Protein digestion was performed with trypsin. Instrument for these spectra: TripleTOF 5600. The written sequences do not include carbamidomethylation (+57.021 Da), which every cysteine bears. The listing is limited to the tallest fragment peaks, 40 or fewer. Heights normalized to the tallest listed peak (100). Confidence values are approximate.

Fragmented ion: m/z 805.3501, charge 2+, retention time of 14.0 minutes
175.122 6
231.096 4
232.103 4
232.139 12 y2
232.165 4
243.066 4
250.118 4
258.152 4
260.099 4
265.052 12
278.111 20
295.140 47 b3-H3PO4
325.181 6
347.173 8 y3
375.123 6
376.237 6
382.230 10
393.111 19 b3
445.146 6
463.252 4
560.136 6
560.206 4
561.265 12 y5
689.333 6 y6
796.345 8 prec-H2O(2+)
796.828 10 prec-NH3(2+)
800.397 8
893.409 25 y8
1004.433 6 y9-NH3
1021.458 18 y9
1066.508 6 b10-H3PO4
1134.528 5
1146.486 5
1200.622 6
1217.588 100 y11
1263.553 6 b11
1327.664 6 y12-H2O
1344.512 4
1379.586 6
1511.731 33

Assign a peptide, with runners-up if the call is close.
#1 S(+79.97)PQPVQGFQDVDGR, near certain

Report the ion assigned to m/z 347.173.
m/z 347.173 represents y3, namely the last 3 residues (DGR), charge 1+.

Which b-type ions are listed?
b3 and b11.